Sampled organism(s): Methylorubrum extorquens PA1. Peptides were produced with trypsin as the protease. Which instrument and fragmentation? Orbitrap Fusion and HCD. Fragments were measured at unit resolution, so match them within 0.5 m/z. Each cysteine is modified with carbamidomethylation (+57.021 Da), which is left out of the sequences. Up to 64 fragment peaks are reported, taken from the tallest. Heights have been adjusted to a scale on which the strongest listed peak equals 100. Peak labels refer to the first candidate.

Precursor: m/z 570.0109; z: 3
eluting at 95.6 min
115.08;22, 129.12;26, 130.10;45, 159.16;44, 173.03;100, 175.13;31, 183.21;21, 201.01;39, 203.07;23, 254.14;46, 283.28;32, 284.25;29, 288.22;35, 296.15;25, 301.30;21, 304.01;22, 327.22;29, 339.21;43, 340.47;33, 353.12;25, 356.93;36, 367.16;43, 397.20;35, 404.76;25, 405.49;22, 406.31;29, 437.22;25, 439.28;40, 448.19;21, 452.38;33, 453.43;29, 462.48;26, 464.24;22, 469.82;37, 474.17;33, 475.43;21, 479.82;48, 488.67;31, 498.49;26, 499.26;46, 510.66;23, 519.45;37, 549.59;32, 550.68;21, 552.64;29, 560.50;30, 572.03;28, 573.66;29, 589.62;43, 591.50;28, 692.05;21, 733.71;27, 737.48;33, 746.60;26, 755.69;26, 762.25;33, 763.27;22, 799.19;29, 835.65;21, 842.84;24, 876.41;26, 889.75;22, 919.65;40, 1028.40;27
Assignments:
- 203.07: y(3)^2+
- 589.62: y(5)
- 1028.40: y(9)
- 201.01: b(2)
- 397.20: b(4)
- 510.66: b(10)^2+
- 560.50: b(11)^2+
- 129.12: y(1)-H2O
- 173.03: a(2)
- 159.16: imm. W
Proposed peptide: SIPVGLLPWGVAISK[+43.0058]K (0.35); else none of these (0.65)
Observed mass: 1707.011 Da